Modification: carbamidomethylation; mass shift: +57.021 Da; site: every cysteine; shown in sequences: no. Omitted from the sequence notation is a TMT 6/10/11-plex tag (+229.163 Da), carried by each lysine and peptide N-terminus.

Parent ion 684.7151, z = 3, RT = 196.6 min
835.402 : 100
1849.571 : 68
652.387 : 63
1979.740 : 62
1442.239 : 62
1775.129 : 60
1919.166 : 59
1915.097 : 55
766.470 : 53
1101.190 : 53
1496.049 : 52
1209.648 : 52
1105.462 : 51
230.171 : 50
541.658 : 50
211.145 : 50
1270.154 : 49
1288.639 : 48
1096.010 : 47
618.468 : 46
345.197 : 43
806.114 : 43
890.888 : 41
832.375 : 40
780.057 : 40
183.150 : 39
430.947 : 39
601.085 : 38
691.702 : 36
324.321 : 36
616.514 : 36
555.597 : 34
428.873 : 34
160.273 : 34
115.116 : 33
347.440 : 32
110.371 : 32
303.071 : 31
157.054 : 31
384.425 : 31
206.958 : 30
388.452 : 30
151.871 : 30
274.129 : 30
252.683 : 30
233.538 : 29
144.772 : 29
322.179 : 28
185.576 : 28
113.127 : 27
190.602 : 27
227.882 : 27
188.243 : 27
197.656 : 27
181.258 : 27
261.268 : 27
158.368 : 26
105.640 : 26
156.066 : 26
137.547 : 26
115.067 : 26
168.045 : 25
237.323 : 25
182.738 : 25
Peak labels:
| m/z | ion |
|---|---|
| 652.387 | y3 |
| 345.197 | b1 |
| 835.402 | b5 |
| 230.171 | cleaved tag |
Possible sequences: {"DVFEDELIPLFEK": 0.90}
Modifications: only the fixed ones
Elemental formula: C91[13C]8H152N16[15N]2O28
Explained intensity: 10%
Backbone bonds with an ion: 3 of 12
Protein match: Heterogeneous nuclear ribonucleoprotein R (MGAL_10B033442, A0A8B6EPK5)
Observed mass: 2051.123 Da
Order not fixed by the main ion series: V2-D5, E6-L10, F11-K13

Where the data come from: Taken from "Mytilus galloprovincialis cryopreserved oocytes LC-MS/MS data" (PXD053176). Sampled organism(s): Mytilus galloprovincialis. Conditions of this sample: material: oocytes; multiplexed conditions: seawater control, DMSO 1.5 M, ethylene glycol 1.5 M, each cryoprotectant with flash freezing or monitored slow freezing; fraction: 4. The protease here was trypsin. The peptides were measured on LTQ Orbitrap Elite.